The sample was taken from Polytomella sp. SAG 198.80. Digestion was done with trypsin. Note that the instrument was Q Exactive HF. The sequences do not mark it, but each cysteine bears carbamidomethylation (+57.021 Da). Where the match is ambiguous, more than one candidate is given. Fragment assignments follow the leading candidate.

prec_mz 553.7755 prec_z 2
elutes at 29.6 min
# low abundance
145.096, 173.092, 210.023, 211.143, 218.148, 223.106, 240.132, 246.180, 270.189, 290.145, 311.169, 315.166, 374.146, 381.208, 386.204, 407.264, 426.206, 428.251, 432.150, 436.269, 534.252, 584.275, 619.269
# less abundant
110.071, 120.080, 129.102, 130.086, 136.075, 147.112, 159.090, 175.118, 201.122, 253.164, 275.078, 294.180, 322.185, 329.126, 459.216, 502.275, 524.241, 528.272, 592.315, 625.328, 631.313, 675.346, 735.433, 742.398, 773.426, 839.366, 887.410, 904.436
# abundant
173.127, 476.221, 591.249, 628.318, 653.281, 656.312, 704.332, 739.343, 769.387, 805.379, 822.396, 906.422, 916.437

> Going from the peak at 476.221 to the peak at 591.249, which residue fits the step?
The observed gap, 115.028, agrees with the residue mass of aspartate (D), 115.027.

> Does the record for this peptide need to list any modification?
The answer is no.

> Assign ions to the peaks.
159.09: imm. W
173.13: a2
175.12: y1
201.12: b2
290.15: y2
476.22: y3
591.25: y4
704.33: y5
805.38: y6
906.42: y7

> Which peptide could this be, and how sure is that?
1) SLTTLDWDR, almost certain

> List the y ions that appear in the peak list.
y1, y2, y3, y4, y5, y6 and y7.

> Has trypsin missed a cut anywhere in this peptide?
None were missed.